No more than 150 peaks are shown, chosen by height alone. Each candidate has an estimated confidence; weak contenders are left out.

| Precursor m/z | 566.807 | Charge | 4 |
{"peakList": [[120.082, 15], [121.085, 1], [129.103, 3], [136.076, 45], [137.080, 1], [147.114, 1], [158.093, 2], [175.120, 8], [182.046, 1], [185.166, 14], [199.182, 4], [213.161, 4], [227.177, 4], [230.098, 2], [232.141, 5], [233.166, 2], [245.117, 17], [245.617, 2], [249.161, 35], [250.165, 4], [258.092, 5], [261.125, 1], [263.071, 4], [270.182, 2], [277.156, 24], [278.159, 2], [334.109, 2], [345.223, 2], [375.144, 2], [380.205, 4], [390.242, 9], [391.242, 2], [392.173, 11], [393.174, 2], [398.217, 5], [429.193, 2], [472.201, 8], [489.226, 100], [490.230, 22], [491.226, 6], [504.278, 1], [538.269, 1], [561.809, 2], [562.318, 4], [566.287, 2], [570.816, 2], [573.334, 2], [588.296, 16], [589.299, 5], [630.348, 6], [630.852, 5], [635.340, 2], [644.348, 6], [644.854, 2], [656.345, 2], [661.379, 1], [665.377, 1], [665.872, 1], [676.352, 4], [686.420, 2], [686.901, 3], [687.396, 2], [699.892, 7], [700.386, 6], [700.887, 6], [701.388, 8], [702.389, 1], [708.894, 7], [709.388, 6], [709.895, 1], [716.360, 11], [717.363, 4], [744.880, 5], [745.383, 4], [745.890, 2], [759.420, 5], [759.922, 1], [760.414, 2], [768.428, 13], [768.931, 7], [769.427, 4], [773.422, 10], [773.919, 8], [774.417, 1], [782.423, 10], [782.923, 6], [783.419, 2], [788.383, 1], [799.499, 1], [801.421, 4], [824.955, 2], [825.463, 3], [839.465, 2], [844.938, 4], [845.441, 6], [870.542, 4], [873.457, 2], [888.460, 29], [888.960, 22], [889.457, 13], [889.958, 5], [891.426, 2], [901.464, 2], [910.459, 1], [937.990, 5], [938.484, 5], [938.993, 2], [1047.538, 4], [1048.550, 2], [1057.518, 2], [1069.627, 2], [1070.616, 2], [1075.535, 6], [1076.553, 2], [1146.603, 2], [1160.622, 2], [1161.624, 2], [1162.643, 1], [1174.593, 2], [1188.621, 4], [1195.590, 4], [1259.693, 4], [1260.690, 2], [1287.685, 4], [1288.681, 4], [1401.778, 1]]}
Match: YLLVSSLHRPYSFIVPC[Carbamidomethyl]GR
Probability correct: 99%
Theoretical neutral mass: 2263.1936 Da; Share of listed intensity explained: 72%; Bonds covered: 16 of 18; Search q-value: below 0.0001; Precursor neutral mass: 2263.199 Da; Residues the ladder does not order: Y1-L2, P10-Y11
Annotated peaks:
imm F: 120.082
imm F+i: 121.085
imm Y: 136.076
imm Y+i: 137.080
y1-NH3: 158.093
y1: 175.120
int(LV-CO): 185.166
int(LL-CO): 199.182
int(LV): 213.161
int(LL): 227.177
int(PC[Carbamidomethyl]-CO): 230.098
y2: 232.141
y4^2: 245.117
y4^2+i: 245.617
a2: 249.161
a2+i: 250.165
int(PC[Carbamidomethyl]): 258.092
int(PY): 261.125
b2: 277.156
b2+i: 278.159
y3-NH3: 375.144
b3: 390.242
b3+i: 391.242
y3: 392.173
y3+i: 393.174
y4-NH3: 472.201
y4: 489.226
y4+i: 490.230
y5: 588.296
y5+i: 589.299
b11^2: 665.377
y11^2: 676.352
b12-H2O^2: 699.892
y6: 701.388
y6+i: 702.389
b12^2: 708.894
y12^2: 744.880
y12^2+i: 745.383
y12^2+2i: 745.890
b13-H2O^2: 773.422
b13-H2O^2+i: 773.919
b13-H2O^2+2i: 774.417
b13^2: 782.423
b13^2+i: 782.923
b13^2+2i: 783.419
y13^2: 801.421
y14^2: 844.938
y14^2+i: 845.441
y15^2: 888.460
y15^2+i: 888.960
y15^2+2i: 889.457
y15^2+3i: 889.958
y16^2: 937.990
y16^2+i: 938.484
y16^2+2i: 938.993
b9: 1069.627
y10: 1195.590

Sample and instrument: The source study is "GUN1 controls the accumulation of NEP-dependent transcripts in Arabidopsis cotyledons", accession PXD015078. The specimen is from Arabidopsis thaliana. Sample details: strain: Col-0; genotype: wild type; material: seedlings (cotyledons); treatment: none (no lincomycin); time: 6 days after sowing; extract: soluble protein fraction. Digestion of the proteins employed trypsin. Mass spectrometer: Q Exactive.